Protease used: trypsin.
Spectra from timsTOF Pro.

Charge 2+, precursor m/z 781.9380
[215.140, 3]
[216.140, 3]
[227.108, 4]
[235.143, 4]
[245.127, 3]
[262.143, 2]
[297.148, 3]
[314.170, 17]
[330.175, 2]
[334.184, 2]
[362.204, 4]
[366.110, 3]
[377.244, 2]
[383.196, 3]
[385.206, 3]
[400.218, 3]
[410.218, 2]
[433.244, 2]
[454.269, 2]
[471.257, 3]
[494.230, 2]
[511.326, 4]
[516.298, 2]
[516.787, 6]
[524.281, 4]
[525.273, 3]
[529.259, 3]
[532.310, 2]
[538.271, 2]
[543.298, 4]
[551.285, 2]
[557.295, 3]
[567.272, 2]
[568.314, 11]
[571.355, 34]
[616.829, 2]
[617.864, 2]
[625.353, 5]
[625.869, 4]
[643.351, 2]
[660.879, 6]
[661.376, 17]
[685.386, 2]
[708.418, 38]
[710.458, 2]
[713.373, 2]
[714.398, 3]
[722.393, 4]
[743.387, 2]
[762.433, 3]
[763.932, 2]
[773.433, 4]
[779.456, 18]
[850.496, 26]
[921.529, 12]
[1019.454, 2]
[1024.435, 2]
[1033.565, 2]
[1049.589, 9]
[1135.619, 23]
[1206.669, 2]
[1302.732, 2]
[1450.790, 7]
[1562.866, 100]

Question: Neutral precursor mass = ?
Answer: 1561.861 Da, where the mass equals 2 times (m/z − 1.00728).

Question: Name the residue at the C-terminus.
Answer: Arginine, symbol R.

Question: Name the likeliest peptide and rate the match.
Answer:
1) LEALSQAAAHPVLSR (confidence 99%)

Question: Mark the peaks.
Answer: 215.14 -> a2, 245.13 -> y2-NH3, 314.17 -> b3, 400.22 -> int. ALSQ, 516.30 -> y10-H2O²⁺, 516.79 -> y10-NH3²⁺, 571.36 -> y5, 616.83 -> y12-NH3²⁺, 625.35 -> y12²⁺, 660.88 -> y13²⁺, 685.39 -> a7, 708.42 -> y6, 713.37 -> b7, 762.43 -> y7-NH3, 773.43 -> parent-NH3²⁺, 779.46 -> y7, 850.50 -> y8, 921.53 -> y9, 1049.59 -> y10, 1302.73 -> y13-H2O, 1562.87 -> parent

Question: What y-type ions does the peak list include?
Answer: y5, y6, y7, y8, y9, y10, y12 and y13.

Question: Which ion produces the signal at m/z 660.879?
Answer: m/z 660.879 is assigned as y13²⁺, that is, the last 13 residues (ALSQAAAHPVLSR), charge 2+.